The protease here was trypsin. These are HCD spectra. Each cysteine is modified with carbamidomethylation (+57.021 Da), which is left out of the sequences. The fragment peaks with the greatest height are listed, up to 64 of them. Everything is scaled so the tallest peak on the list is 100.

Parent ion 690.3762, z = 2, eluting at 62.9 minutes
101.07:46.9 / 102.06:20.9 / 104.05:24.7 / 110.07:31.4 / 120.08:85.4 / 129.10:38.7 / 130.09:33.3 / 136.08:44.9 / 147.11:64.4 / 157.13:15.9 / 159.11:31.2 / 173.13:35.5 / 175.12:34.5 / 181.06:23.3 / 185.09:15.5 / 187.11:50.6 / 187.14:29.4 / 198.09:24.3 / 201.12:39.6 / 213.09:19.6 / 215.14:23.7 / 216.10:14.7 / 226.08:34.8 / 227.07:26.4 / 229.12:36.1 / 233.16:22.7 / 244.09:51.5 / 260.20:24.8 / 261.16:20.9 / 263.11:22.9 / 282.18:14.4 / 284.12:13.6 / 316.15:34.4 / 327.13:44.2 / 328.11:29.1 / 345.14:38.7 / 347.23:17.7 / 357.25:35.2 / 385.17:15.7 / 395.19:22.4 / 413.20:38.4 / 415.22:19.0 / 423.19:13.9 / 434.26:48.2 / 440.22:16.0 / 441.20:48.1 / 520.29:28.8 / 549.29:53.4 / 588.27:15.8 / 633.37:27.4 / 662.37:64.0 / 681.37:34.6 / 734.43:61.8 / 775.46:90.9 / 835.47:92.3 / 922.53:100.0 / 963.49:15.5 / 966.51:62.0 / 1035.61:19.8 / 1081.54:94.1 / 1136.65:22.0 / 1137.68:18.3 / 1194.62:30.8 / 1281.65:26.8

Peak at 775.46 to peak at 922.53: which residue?
A difference of 147.07 is observed; it matches phenylalanine (F), residue mass 147.07.

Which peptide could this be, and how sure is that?
QDTLFLIDSSLK (99%)

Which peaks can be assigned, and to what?
922.53 = y8; 775.46 = y7; 120.08 = imm. F; 147.11 = y1; 662.37 = y6; 549.29 = y5; 244.09 = b2; 434.26 = y4; 441.20 = b4-NH3; 101.07 = a1; 327.13 = b3-H2O; 201.12 = int. SL; 129.10 = y1-H2O; 345.14 = b3; 229.12 = int. ID; 173.13 = int. SL-CO; 226.08 = b2-H2O; 681.37 = p-H2O++; 316.15 = int. IDS; 130.09 = y1-NH3; 187.14 = int. TL-CO; 328.11 = b3-NH3; 227.07 = b2-NH3; 260.20 = y2; 215.14 = int. TL; 233.16 = int. LF-CO; 1136.65 = y10; 261.16 = int. LF; 1035.61 = y9; 347.23 = y3; 440.22 = b4-H2O; 588.27 = b5-NH3; 216.10 = a2

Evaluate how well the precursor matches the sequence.
We calculate m/z 690.3745, so the error is +2.5 ppm.